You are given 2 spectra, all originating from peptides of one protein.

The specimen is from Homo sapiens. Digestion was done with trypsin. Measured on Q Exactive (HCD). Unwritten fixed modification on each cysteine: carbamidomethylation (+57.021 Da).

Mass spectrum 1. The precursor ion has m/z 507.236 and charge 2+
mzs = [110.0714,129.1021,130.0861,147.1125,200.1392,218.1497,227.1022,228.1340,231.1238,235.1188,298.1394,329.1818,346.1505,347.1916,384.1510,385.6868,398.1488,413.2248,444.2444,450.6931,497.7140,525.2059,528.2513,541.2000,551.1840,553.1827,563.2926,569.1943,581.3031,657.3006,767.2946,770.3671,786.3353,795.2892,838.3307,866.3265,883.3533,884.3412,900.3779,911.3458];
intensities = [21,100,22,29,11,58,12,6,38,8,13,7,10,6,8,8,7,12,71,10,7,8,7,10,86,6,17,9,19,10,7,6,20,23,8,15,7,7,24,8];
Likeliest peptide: INEEDHTR
ID confidence: secure, 99%
Peak labels: H immonium (110.0714) | a2 (200.1392) | b2 (228.1340) | a3 (329.1818) | y3 (413.2248) | y7++ (450.6931) | y4 (528.2513) | y5 (657.3006) | y6 (786.3353) | y7-NH3 (883.3533) | y7 (900.3779)

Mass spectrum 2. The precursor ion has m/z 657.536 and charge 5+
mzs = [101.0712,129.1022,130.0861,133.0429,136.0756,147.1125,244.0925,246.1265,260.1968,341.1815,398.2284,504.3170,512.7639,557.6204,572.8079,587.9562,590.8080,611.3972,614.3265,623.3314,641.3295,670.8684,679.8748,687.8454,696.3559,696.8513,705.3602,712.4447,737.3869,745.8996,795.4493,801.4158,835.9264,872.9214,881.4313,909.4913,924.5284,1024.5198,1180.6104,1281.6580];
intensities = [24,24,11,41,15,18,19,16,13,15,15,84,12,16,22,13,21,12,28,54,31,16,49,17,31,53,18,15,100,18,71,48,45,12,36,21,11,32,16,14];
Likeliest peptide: LRNKVTPN(deam)GYTLDQCIQTGVDNPGHPFIK
ID confidence: secure, 98%
Peak labels: Q immonium (101.0712) | y1-H2O (129.1022) | y1-NH3 (130.0861) | C(cam) immonium (133.0429) | Y immonium (136.0756) | y1 (147.1125) | int(DQ) (244.0925) | y2 (260.1968) | y7++ (398.2284) | y4 (504.3170) | y9++ (512.7639) | b10++ (572.8079) | b15+++ (587.9562) | y11++ (590.8080) | b5 (611.3972) | b11-H2O++ (614.3265) | b11++ (623.3314) | y12++ (641.3295) | b12-H2O++ (670.8684) | b12++ (679.8748) | y13-H2O++ (696.3559) | y13-NH3++ (696.8513) | y13++ (705.3602) | b6 (712.4447) | b13++ (737.3869) | y7 (795.4493) | b14++ (801.4158) | b15-NH3++ (872.9214) | b15++ (881.4313) | y8 (909.4913) | b8 (924.5284) | y9 (1024.5198) | y11 (1180.6104) | y12 (1281.6580)

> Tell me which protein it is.
Creatine kinase S-type, mitochondrial (CKMT2, P17540).

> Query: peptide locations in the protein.
LRNKVTPNGYTLDQCIQTGVDNPGHPFIK (76-104), INEEDHTR (263-270).

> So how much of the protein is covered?
9% of the sequence (37 out of 419 residues).